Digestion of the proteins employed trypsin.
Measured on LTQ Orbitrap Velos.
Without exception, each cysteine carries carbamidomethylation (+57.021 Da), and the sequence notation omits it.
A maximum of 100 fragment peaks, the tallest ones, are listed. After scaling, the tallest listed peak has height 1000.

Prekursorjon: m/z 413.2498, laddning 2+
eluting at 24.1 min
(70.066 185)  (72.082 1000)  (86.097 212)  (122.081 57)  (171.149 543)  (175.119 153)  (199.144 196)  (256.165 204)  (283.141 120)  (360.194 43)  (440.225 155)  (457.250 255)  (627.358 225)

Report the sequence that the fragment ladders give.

Neutral mass 824.485 Da (precursor m/z 413.2498, 2+).

The y ions, taken from the C-terminus, build up from water plus a proton (19.018):
y1 175.119: +156.101 = R
y3 360.194: +185.075 = a gap that may be A + N, or G + Q (this step gives no order)
y4 457.250: +97.056 = P
y6 627.358: +170.108 = a gap that may be A + V, or G + L/I (this step gives no order)
End of the y ladder to MH+: 198.13 = perhaps V + V

Stepping through the b ions from the N-terminus, beginning from a proton (1.007):
b2 199.144: +198.137 = perhaps V + V
b3 256.165: +57.021 = G

The complement of y 457.250 lies 113.08 from b 256.165: L/I

From these steps alone: [198.137]GLP[185.075]R. Leu and Ile weigh the same, so both are written L.

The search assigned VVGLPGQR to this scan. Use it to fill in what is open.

198.137 = VV (calculated 198.137)
185.075 = GQ (calculated 185.080)
Whole peptide: calculated 824.487 Da, measured 824.485.

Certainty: 0.99
Assigned peaks: y1 +R 175.119 | y3 +GQ 360.194 | y4 +P 457.250 | y6 +GL 627.358 | b2 +VV 199.144 | b3 +G 256.165 | y4-NH3 440.225 | a2 171.149 | int. PGQ 283.141 | imm(P) 70.066 | imm(V) 72.082 | imm(L/I) 86.097